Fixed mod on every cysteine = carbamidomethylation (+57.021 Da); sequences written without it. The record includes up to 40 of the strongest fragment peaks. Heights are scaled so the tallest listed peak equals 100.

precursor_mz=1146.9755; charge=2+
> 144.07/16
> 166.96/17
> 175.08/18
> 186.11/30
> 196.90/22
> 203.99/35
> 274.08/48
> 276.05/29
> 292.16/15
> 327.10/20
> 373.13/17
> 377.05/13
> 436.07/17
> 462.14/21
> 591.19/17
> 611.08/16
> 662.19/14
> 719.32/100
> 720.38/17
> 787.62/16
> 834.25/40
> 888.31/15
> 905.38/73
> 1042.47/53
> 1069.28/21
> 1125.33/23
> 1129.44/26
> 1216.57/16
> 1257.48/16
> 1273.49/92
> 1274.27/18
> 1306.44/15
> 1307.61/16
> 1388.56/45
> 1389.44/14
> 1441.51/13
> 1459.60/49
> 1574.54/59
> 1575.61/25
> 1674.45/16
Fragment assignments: 175.08 = y1, 276.05 = y2, 327.10 = b3-18, 462.14 = y3, 591.19 = y4, 662.19 = y5, 719.32 = y6, 720.38 = y6 M+1, 834.25 = b7 or y7, 888.31 = y8-17 or b8-17, 905.38 = y8 or b8, 1042.47 = y9, 1069.28 = y20(2+), 1129.44 = y10, 1216.57 = y11, 1273.49 = y12, 1388.56 = y13, 1389.44 = y13 M+1, 1441.51 = b14-18, 1459.60 = y14, 1574.54 = y15 or b15
Plausible peptides:
1. [Carbamyl]-LSTDCVDADGSSHADGAEWTR: very low
Precursor neutral mass: 2291.936 Da

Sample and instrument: The proteins were cleaved with trypsin. Fragmentation by HCD. Low-resolution MS/MS; allow 0.5 m/z on fragment masses.